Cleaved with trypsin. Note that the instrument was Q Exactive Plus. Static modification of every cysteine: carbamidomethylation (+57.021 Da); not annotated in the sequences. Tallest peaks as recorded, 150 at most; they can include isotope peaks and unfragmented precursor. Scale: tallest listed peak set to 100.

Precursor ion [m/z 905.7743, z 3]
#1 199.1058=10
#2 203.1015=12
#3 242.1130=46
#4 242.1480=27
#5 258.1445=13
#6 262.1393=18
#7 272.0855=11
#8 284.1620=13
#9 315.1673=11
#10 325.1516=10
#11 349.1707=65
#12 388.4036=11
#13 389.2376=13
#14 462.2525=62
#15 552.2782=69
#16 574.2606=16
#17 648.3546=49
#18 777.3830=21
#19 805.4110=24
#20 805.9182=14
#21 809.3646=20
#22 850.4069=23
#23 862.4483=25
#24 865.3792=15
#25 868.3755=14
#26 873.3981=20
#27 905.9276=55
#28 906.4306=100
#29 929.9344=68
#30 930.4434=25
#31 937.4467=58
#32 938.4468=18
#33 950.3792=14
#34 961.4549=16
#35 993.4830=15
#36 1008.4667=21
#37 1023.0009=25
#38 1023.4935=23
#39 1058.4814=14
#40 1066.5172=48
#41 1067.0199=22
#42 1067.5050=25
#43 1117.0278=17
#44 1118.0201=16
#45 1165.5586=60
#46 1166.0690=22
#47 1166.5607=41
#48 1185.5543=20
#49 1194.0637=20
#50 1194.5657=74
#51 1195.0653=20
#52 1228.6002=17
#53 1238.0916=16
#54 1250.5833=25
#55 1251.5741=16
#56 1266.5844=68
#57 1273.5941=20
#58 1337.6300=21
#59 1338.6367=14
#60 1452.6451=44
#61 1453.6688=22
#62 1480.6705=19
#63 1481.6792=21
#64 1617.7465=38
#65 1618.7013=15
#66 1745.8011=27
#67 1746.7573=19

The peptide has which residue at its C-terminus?
Lysine, i.e. K.

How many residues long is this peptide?
The peptide is 28 residues long.

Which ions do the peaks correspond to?
199.11 internal PT | 242.11 internal SGP | 242.15 b3 | 262.14 y2 | 349.17 y3 | 462.25 y4 | 648.35 y6 | 809.36 y15^2 | 850.41 y8 | 873.40 y17^2 | 929.93 y18^2 | 930.44 y18^2 isotope | 937.45 y9 | 938.45 y9 isotope | 1008.47 y10 | 1023.00 y20^2 | 1023.49 y20^2 isotope | 1066.52 y21^2 | 1067.02 y21^2 isotope | 1117.03 y22^2 | 1165.56 y23^2 | 1166.07 y23^2 isotope | 1166.56 y23^2 2nd isotope | 1185.55 y24-NH3^2 | 1194.06 y24^2 | 1228.60 y25-H2O^2 | 1250.58 y12 | 1480.67 y14 | 1481.68 y14 isotope | 1617.75 y15 | 1745.80 y17

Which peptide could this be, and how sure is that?
GIASGPTSSVLGAHTENQASSDSVLSDK, probability 99%

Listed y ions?
y2, y3, y4, y6, y8, y9, y10, y12, y14, y15, y17, y18, y20, y21, y22, y23 and y24.

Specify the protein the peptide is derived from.
Round spermatid basic protein 1-like (Rsbn1l, D3Z0K6), residues 689 to 716.